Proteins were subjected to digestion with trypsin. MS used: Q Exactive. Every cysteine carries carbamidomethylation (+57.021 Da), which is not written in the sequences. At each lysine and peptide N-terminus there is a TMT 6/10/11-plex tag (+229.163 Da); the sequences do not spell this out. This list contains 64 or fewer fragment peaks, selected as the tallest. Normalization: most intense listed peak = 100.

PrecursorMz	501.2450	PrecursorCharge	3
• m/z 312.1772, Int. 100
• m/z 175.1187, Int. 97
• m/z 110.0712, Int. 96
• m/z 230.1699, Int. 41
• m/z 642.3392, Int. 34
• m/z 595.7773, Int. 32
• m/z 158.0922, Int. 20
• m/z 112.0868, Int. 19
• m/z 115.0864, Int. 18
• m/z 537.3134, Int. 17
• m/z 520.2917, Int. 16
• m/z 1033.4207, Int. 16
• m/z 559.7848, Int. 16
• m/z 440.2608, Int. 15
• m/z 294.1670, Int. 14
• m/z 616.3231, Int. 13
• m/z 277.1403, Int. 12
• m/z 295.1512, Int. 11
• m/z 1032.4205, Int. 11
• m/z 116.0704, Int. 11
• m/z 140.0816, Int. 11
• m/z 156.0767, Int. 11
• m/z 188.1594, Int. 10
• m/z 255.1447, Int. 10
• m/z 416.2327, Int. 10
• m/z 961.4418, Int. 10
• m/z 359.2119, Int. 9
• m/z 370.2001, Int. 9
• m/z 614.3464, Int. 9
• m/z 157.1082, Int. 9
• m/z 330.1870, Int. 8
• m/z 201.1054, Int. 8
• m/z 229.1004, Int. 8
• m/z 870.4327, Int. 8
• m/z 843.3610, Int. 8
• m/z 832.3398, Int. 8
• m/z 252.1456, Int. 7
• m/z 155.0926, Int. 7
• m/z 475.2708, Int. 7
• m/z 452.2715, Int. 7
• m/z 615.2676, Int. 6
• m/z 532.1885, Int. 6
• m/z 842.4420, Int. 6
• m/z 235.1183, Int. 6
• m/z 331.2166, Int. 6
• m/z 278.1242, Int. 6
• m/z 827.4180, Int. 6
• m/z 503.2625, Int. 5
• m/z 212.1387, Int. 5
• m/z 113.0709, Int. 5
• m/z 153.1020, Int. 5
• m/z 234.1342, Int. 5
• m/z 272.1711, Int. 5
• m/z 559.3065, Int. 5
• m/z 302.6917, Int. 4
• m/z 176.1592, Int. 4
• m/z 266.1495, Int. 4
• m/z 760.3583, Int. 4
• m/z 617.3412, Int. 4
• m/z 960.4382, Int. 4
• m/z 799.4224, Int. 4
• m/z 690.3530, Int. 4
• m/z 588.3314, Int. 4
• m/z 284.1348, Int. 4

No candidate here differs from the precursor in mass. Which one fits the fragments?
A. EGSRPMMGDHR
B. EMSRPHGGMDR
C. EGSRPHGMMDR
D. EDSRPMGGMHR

Answer: A, EGSRPMMGDHR. Matched ions (b and y): 9 for A, 2 for B, 6 for C and 4 for D.

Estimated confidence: almost certain, 99%
Peak annotations: y1+ 175.1187; y2+ 312.1772; y5+ 615.2676; y7+ 843.3610; b1+ 359.2119; b2+ 416.2327; b3+ 503.2625; b4++ 330.1870; b9++ 595.7773; y1-H2O+ 157.1082; y1-NH3+ 158.0922; y2-H2O+ 294.1670; y2-NH3+ 295.1512; b4-NH3+ 642.3392; b5-NH3++ 370.2001; b6-NH3+ 870.4327; a1+ 331.2166; a3+ 475.2708; int. PM-CO 201.1054; int. PM 229.1004; int. PMMGD 532.1885; Imm-H 110.0712; Imm-R-NH3 112.0868; tag ion 230.1699